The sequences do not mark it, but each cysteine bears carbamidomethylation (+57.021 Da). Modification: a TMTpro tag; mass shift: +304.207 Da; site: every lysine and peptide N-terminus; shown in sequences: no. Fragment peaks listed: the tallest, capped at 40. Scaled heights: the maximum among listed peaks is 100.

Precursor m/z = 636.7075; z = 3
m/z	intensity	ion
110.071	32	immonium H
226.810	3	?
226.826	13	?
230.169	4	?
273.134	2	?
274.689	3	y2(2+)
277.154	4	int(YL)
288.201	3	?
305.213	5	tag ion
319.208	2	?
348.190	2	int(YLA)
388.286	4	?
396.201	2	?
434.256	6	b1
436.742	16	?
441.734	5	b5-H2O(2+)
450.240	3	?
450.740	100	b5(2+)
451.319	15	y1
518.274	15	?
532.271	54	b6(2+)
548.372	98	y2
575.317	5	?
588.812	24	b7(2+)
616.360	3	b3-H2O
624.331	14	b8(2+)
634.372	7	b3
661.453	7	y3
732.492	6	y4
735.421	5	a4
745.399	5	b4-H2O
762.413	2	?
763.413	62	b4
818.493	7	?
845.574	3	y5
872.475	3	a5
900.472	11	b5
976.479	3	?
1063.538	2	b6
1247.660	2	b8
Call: EISEHYLAIPK - almost certain
Formula: C76[13C]14H144N16[15N]4O24
Theoretical neutral mass: 1907.1013 Da
Intensity explained: 85%
Cleavages seen: 9 of 10
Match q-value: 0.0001
Protein match: Glutamine--fructose-6-phosphate aminotransferase [isomerizing] (glmS, Q6MHW0)
Residues: 576-586
Organism: Bdellovibrio bacteriovorus

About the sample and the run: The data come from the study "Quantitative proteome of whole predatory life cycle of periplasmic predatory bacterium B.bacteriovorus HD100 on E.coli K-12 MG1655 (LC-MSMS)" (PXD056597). This one is from Bdellovibrio bacteriovorus HD100. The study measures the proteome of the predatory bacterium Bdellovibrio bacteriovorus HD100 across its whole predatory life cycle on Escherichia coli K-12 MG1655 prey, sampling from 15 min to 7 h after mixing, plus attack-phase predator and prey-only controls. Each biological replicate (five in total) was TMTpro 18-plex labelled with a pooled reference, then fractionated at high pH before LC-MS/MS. Conditions of this sample: strain: HD100 and K-12 MG1655; material: cell pellet; genotype: wild type; medium: Ca/HEPES buffer. Digestion of the proteins employed trypsin. MS used: Orbitrap Fusion Lumos.